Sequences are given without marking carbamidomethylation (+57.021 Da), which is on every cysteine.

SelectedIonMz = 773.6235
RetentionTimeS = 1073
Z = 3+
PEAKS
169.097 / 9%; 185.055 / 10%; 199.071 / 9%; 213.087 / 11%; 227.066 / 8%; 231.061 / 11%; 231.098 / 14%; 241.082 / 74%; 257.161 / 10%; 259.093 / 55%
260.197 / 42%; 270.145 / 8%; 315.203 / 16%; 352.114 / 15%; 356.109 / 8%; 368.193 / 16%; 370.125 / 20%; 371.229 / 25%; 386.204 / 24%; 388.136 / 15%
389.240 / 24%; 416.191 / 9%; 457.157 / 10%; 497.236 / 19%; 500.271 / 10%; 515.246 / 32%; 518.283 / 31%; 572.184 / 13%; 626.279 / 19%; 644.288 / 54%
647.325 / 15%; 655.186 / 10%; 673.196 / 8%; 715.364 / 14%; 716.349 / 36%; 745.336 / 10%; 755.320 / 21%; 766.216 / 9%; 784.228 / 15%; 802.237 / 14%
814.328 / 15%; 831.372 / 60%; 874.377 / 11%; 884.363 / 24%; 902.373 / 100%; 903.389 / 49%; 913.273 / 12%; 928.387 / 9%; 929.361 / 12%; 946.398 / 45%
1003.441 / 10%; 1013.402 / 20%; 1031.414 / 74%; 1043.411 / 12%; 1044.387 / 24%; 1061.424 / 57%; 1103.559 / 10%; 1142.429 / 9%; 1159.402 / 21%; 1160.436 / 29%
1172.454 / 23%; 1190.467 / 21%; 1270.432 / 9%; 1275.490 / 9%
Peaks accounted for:
169.097 → b_2-NH3
231.061 → int. DD
231.098 → int. EE-CO
241.082 → int. EE-H2O
257.161 → b_3
259.093 → int. EE
260.197 → y_2
368.193 → b_4-H2O
370.125 → int. EEE-H2O
371.229 → y_3-H2O
386.204 → b_4
388.136 → int. EEE
389.240 → y_3
416.191 → y_7-H3PO4++
497.236 → b_5-H2O
500.271 → y_4-H2O
515.246 → b_5
518.283 → y_4
626.279 → b_6-H2O
644.288 → b_6
647.325 → y_5
716.349 → y_6-H3PO4
755.320 → b_7-H2O
814.328 → y_6
831.372 → y_7-H3PO4
874.377 → a_8
884.363 → b_8-H2O
902.373 → b_8
946.398 → y_8-H3PO4
1013.402 → b_9-H2O
1031.414 → b_9
1061.424 → y_9-H3PO4
1159.402 → y_9
1190.467 → y_10-H3PO4
1270.432 → y_10-H2O
1275.490 → b_11
Best hit: KGAEEEEEEEDDDS[+79.9663]EEEIK
Reliability: 99%
PTMs: phosphorylation on S14; Formula: C88H136N21O50P; Precursor mass error: +0.2 ppm; Intensity explained: 73%; Protein match: Dematin (Dmtn, Q9WV69); Species: Mus musculus; Measured neutral mass: 2317.849 Da

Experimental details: The sample was obtained from Mus musculus. Conditions of this sample: strain: C57; material: sensorimotor cortex homogenate; treatment: alpha-synuclein preformed fibrils; time: 3 months post-injection; extract: phosphopeptide enrichment (PolyMAC). Proteins were proteolysed with trypsin. The instrument in this experiment was Orbitrap Fusion Lumos; ions were fragmented by HCD.